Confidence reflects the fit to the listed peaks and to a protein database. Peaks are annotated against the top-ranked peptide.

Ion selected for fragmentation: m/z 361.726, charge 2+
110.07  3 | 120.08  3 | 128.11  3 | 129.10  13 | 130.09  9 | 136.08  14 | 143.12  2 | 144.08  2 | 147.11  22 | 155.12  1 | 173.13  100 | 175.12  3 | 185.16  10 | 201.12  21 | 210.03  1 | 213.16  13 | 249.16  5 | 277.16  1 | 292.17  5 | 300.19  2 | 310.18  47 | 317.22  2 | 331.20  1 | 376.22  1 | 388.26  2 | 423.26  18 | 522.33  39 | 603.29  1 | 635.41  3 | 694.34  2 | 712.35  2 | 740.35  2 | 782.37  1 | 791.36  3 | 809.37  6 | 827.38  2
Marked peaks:
173.13,a2
185.16,int. IV-CO
201.12,b2
213.16,int. IV
292.17,y3-H2O
310.18,y3
522.33,y5
635.41,y6
Rank 1: SLIVPPP
Est. probability: 0.75
Alternative assignments: something else (confidence 0.25)

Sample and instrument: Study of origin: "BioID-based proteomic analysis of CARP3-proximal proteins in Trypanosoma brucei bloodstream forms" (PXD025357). Organism: Trypanosoma brucei. Conditions of this sample: material: cells; time: bloodstream form. Proteins were cut into peptides with trypsin. Analysis was carried out on Q Exactive. Fragment peaks have been charge-reduced to 1+ wherever their charge could be determined.